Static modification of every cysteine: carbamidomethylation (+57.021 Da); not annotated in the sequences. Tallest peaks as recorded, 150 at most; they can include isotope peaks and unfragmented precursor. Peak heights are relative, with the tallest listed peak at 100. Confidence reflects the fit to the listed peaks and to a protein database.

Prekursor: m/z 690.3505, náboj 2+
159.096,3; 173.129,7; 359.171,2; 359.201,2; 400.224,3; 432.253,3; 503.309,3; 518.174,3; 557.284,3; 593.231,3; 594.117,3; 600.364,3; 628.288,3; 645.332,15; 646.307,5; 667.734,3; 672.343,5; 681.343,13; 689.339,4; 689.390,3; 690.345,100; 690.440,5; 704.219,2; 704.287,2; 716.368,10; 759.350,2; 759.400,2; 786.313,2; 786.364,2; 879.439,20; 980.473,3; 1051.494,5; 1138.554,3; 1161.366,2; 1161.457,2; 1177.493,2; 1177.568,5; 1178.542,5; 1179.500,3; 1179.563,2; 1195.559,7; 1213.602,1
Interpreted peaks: y6 at 645.33 | y7 +A at 716.37 | y8 +Y at 879.44 | y9 +T at 980.47 | y11 +SA at 1138.55 | y12 +G at 1195.56 | b5 at 400.22 | y12-H2O at 1177.57 | y12-NH3 at 1178.54 | b7-H2O at 646.31 | p-H2O^2 at 681.34 | p^2 at 690.35
Peptide call: ALGSATYAPANSTR (confidence 0.90)
Theoretical neutral mass: 1378.6841 Da; Precursor mass error: +1.7 ppm; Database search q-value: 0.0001; Order taken from the database: A1-L2, S4-A5, P9-R14

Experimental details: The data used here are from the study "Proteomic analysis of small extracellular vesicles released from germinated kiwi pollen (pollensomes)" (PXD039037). Sample: Actinidia chinensis. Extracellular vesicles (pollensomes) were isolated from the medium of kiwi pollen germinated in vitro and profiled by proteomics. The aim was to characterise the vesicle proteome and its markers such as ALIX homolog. Protein digestion was performed with trypsin. Acquired on TripleTOF 6600.